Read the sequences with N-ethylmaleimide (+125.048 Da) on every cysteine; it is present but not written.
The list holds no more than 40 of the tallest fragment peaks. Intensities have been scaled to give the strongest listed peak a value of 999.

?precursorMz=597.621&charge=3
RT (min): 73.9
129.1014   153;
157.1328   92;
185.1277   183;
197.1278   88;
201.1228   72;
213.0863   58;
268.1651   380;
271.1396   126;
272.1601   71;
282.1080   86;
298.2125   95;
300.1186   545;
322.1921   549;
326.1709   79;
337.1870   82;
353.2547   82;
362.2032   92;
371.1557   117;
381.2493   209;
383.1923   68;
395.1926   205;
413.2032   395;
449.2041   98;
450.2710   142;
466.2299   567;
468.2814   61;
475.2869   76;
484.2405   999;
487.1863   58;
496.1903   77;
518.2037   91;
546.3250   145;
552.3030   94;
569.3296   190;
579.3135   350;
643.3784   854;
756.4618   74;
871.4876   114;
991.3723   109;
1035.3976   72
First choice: GVNLPGTEVDLPALSQK with an iron(III) ion in place of three protons (+52.911 Da); the site is not settled
Match probability: 0.40
Observed mass: 1789.841 Da
What each peak is:
m/z 643.38: y_6
m/z 322.19: y_6²⁺
m/z 268.17: internal-LPG
m/z 129.10: a_2
m/z 546.33: y_5
m/z 271.14: b_3
m/z 871.49: y_8
m/z 362.20: y_3
m/z 326.17: internal-DLP
m/z 475.29: y_4
m/z 756.46: y_7
m/z 1035.40: b_10
m/z 272.16: internal-ALS

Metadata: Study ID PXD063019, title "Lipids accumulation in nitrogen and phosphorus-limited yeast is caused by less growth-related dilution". The study's record names Yarrowia lipolytica and Rhodotorula toruloides. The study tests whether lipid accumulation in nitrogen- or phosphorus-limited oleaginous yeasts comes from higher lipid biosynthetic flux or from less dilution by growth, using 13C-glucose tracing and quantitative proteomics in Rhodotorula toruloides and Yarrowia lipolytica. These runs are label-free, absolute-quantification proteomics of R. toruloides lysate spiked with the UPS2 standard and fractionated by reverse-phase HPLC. The digesting enzyme was trypsin. Peptides were fragmented with HCD.